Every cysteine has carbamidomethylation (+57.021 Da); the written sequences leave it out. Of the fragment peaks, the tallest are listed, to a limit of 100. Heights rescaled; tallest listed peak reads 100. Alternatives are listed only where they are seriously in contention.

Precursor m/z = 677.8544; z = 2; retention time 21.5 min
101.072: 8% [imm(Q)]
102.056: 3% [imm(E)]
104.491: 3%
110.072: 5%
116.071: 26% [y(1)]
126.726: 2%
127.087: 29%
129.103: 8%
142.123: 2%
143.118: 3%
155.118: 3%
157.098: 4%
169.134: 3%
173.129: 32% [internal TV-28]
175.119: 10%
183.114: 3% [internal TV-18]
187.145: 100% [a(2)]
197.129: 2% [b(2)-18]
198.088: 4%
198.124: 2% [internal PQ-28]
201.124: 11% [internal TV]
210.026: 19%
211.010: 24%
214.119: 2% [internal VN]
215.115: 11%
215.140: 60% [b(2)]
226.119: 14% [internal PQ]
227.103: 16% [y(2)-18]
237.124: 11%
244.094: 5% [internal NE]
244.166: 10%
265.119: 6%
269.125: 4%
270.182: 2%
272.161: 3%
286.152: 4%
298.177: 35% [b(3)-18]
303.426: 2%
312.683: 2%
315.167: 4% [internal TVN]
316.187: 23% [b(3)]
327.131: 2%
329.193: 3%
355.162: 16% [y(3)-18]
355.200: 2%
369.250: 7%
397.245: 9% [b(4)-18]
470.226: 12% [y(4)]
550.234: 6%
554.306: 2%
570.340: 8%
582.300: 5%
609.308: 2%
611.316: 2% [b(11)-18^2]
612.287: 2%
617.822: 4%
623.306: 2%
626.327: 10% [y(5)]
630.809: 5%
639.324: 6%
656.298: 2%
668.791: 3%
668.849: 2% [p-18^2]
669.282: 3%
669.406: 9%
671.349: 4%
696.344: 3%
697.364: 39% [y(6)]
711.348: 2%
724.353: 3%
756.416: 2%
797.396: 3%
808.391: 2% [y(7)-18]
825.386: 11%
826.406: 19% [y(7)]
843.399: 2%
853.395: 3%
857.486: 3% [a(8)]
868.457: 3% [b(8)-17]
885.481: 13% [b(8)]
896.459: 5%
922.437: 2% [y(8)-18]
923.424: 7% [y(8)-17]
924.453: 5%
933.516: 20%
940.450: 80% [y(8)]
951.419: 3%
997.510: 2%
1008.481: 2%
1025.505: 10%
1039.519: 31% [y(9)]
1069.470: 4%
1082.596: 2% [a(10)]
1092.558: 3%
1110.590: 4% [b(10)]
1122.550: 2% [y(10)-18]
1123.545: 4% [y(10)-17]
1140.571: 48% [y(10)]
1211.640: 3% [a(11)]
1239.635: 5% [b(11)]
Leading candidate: TLTVNEARPQEP (99%)
Theoretical neutral mass: 1353.6888 Da
Share of listed intensity explained: 67%
Backbone bonds with an ion: 9 of 11
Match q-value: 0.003
Observed mass: 1353.694 Da

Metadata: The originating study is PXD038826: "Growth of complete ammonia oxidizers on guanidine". Derived from Candidatus Nitrospira inopinata. Peptides were generated by digestion with trypsin. Spectra were recorded on Q Exactive HF using HCD fragmentation.